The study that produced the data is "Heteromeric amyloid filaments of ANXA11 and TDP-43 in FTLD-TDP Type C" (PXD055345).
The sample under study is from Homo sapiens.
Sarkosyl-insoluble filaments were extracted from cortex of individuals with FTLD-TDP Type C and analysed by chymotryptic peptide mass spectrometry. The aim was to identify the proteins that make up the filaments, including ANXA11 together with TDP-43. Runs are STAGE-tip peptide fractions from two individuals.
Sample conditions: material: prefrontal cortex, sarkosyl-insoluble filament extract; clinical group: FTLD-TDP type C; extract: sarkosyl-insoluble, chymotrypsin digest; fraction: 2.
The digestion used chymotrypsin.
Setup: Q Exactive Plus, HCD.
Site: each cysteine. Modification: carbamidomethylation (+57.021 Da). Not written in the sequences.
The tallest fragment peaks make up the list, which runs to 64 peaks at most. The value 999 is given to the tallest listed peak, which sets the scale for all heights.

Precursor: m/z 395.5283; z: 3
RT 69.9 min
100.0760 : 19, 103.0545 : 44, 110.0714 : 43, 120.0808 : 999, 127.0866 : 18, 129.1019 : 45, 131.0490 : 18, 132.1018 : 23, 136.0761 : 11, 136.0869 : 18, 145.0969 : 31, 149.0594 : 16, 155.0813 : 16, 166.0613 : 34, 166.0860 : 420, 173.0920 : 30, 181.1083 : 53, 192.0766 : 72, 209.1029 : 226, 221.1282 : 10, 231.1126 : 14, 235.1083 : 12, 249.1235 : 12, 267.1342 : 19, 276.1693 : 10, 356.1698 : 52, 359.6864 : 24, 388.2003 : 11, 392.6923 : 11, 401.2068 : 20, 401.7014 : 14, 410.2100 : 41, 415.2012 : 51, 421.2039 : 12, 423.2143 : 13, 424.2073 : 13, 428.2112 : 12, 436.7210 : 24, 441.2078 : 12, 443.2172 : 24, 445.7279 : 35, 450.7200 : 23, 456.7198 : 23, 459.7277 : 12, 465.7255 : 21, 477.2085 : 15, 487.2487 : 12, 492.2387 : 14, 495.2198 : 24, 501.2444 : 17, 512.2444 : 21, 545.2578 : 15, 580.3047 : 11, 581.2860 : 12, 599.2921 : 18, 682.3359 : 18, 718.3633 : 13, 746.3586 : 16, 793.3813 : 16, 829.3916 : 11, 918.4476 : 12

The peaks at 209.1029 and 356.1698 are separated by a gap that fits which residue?
gap=147.0669; residue=phenylalanine (F); residue mass=147.0684

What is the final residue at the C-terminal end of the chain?
Phenylalanine, written F.

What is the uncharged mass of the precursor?
With 1.00728 as the proton mass, (m/z − 1.00728) × 3 = 1183.563 Da.

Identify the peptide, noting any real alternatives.
AHFKDFTATF
Match probability: 99%

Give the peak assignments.
166.0860 y1; 267.1342 y2; 415.2012 y7^2; 209.1029 b2; 356.1698 b3; 599.2921 b5; 746.3586 b6; 424.2073 b7^2; 918.4476 b8; 459.7277 b8^2; 249.1235 y2-H2O; 421.2039 y4-H2O; 581.2860 b5-H2O; 829.3916 b7-H2O; 450.7200 b8-H2O^2; 501.2444 b9-H2O^2; 181.1083 a2; 718.3633 a6; 145.0969 internal TA-CO; 155.0813 internal TA-H2O; 173.0920 internal TA; 276.1693 internal FK; 110.0714 immonium H; 120.0808 immonium F

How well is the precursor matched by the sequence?
-2.6 ppm, based on a calculated m/z of 395.5293.

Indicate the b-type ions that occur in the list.
b2, b3, b5, b6, b7 and b8.